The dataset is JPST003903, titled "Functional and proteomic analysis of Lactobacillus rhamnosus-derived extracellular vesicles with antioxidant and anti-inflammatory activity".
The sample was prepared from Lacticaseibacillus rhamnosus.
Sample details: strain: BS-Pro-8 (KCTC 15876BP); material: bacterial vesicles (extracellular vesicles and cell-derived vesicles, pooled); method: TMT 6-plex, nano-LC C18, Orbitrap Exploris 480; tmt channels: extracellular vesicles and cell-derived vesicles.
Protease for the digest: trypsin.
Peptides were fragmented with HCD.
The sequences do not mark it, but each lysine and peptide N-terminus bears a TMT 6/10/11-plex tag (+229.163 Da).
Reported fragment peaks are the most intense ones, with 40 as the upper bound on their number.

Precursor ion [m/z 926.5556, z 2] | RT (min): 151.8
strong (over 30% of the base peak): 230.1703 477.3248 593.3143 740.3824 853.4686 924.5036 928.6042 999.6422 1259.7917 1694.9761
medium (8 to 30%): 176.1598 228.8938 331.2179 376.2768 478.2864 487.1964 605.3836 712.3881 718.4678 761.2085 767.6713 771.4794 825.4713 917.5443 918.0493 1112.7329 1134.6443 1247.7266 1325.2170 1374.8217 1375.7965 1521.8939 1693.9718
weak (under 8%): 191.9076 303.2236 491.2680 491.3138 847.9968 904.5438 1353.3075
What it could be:
#1 TFDFIAPLLQTK, secure, 99%
Modifications: only the fixed ones
Monoisotopic mass: 1851.0912 Da
Share of listed intensity explained: 81%
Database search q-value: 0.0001
Protein: Adenosine deaminase (add, A0AAP8J0Z3)
Residues: 64-75
Taxon: Lacticaseibacillus rhamnosus
Measured neutral mass: 1851.097 Da
Stretches of unproven order: P7-L8
Identified fragments: 593.3143 (b3); 928.6042 (y6); 924.5036 (b6); 740.3824 (b4); 853.4686 (b5); 999.6422 (y7); 230.1703 (tag ion); 1259.7917 (y9); 477.3248 (y2); 605.3836 (y3); 331.2179 (b1); 718.4678 (y4); 376.2768 (y1); 918.0493 (precursor-NH3^2); 1134.6443 (b8); 917.5443 (precursor-H2O^2); 825.4713 (a5); 1112.7329 (y8); 1247.7266 (b9); 478.2864 (b2); 1374.8217 (y10); 1375.7965 (b10); 1521.8939 (y11); 712.3881 (a4); 303.2236 (a1)